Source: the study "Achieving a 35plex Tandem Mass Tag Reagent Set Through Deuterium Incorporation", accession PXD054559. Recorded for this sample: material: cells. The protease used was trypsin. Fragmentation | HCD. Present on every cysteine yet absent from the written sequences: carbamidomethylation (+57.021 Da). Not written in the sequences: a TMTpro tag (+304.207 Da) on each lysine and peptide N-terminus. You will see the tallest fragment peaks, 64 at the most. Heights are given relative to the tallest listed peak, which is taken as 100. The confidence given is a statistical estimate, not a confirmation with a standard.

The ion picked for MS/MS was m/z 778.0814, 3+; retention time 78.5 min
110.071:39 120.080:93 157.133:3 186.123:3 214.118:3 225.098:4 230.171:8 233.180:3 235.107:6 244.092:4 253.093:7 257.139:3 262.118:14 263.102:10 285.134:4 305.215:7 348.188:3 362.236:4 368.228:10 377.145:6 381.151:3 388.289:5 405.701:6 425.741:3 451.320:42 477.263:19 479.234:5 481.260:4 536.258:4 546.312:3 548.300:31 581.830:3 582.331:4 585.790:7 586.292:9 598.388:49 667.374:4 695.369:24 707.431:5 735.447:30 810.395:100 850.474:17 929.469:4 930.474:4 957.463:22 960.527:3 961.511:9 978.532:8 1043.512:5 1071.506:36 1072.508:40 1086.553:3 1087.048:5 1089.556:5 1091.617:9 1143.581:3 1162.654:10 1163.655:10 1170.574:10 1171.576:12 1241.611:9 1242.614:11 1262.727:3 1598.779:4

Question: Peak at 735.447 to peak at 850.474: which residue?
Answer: Gap of 115.027 observed, consistent with residue mass 115.027 for aspartate (D).

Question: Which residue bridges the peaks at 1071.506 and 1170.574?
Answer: Gap: 99.068 | Match: valine (V) | Residue mass: 99.068

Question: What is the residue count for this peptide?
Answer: 15 residues in total.

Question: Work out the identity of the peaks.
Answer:
y1 +K: 451.320
y2 +F: 598.388
y3 +H: 735.447
y3^2: 368.228
y4 +D: 850.474
y4^2: 425.741
y5 +Q: 978.532
y6 +L: 1091.617
y6^2: 546.312
y7 +A: 1162.654
y7^2: 581.830
b1 +G: 362.236
b2 +D: 477.263
b3 +A: 548.300
b4 +F: 695.369
b5 +D: 810.395
b6 +F: 957.463
b7 +N: 1071.506
b8 +V: 1170.574
b9 +A: 1241.611
y5-H2O: 960.527
y5-NH3: 961.511
y5-NH3^2: 481.260
a4: 667.374
a6: 929.469
a7: 1043.512
NV-CO internal: 186.123
NV internal: 214.118
DH-CO internal: 225.098
FD-CO internal: 235.107
QD internal: 244.092
DH internal: 253.093
HF-CO internal: 257.139
FN internal: 262.118
FD internal: 263.102
HF internal: 285.134
DFN internal: 377.145
QDH internal: 381.151
Imm-H: 110.071
Imm-F: 120.080
intact tag: 305.215
y7^2 iso1: 582.331
a6 iso1: 930.474
b7 iso1: 1072.508
y7 iso1: 1163.655
b8 iso1: 1171.576
b9 iso1: 1242.614

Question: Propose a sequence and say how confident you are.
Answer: {"GDAFDFNVALQDHFK": 0.99}

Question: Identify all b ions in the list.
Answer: b1, b2, b3, b4, b5, b6, b7, b8 and b9.